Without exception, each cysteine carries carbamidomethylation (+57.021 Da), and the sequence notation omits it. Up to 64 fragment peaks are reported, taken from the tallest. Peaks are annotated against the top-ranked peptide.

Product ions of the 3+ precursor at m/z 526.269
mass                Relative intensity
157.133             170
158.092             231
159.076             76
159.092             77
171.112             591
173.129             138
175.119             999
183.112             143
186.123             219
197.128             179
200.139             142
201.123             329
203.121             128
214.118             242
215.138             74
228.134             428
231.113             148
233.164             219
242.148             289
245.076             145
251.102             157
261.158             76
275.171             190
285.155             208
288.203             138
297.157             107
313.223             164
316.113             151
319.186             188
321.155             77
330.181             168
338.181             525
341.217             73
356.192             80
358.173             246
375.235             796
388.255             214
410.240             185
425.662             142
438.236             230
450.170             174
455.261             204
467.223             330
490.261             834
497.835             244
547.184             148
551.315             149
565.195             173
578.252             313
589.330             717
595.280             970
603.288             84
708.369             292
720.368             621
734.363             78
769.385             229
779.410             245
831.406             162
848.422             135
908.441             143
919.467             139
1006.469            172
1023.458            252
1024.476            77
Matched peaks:
175.119 → y1
338.181 → y2
467.223 → y3
595.280 → y4
708.369 → y5
779.410 → y6
908.441 → y7
171.112 → b2
228.134 → b3
341.217 → b4
455.261 → b5
158.092 → y1-NH3
321.155 → y2-NH3
578.252 → y4-NH3
438.236 → b5-NH3
200.139 → a3
313.223 → a4
285.155 → internal-GLN
316.113 → internal-DEA
Likeliest peptide: GLGLNVDEALQEYR
Certainty: confident
Lower-ranked matches: none close
Modified residues: none
Elemental formula: C68H109N19O24
Explained intensity: 40%
Bonds covered: 11 of 13
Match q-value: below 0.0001
From protein: DNA-directed RNA polymerase subunit beta (rpoB, Q5LMQ5)
Protein positions: 1155-1168
Species: Ruegeria pomeroyi
Observed mass: 1575.785 Da
Residues whose order the peaks leave open: G1-L2, V6-D7
Further peaks fit a co-eluting peptide: LGAVNLSAQMVDSLR [z=3] - b3 242.148, y2 288.203, y3 375.235, y4 490.261, y5 589.330, y6 720.368, y7 848.422, y8 919.467

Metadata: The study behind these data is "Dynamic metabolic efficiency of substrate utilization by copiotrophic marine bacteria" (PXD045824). Organisms in this study: Alteromonas macleodii and Ruegeria pomeroyi DSS-3. Experimental condition: strain: DSS-3; material: cells; medium: acetate. Enzymatic digestion was performed using trypsin. Recorded on Orbitrap Fusion.